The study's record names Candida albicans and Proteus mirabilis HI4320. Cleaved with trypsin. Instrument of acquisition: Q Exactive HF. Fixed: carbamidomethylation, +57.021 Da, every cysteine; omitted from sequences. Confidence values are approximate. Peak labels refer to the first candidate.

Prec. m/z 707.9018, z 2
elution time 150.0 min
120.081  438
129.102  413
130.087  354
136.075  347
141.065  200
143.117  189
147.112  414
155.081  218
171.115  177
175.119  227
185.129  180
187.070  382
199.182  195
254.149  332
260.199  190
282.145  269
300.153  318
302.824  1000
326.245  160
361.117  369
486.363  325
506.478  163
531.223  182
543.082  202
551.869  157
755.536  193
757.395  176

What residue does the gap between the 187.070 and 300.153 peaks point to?
The interval measures 113.083 and matches leucine or isoleucine (L/I), residue mass 113.084.

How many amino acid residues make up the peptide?
It has 13 residues.

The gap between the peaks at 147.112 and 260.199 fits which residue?
Gap: 113.087 | Match: leucine or isoleucine (L/I) | Residue mass: 113.084

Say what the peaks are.
129.10 → y1-H2O
130.09 → y1-NH3
147.11 → y1
187.07 → b2
260.20 → y2
282.15 → b3-H2O
300.15 → b3
326.25 → int(VLL)
361.12 → int(ACE)
486.36 → y4
531.22 → b5
755.54 → y7

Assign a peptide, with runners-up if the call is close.
* EGIACEAVVLLIK - confident

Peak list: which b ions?
b2, b3 and b5.

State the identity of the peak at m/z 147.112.
The ion observed at m/z 147.112 is y1. It represents the last residue (K), charge 1+.

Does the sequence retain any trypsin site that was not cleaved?
No missed sites.